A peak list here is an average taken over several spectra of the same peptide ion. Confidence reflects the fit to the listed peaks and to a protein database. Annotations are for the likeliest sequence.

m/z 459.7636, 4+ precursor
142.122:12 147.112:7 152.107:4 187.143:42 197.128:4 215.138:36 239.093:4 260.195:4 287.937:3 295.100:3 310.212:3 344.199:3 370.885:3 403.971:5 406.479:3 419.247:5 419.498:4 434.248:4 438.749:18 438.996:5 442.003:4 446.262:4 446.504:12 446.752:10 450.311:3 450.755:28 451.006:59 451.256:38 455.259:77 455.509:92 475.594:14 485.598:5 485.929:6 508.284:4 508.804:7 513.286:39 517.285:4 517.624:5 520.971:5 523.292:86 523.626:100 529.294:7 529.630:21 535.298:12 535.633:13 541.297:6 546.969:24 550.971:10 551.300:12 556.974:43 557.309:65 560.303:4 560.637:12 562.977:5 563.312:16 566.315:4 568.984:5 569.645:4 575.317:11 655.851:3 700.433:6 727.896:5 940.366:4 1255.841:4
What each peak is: 147.112 = y1 +K, 260.195 = y2 +L, 700.433 = y6, 508.804 = y9²⁺ +TSK, 566.315 = y10²⁺ +D, 541.297 = y13³⁺ +ISK[Hex], 215.138 = b2 +LT, 557.309 = y10-H2O²⁺, 197.128 = b2-H2O, 310.212 = b3-H2O, 344.199 = b5-H2O²⁺, 187.143 = a2, 455.259 = precursor-H2O⁴⁺, 455.509 = precursor-NH3⁴⁺
Matches: {"LTISK[Hex]DTSKNQVVLK": "90%"}
Modified residues: a hexose on K5
Calculated mass: 1835.0252 Da
Matched intensity: 33%
Bonds covered: 6 of 14

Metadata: Method used for fragmentation: HCD.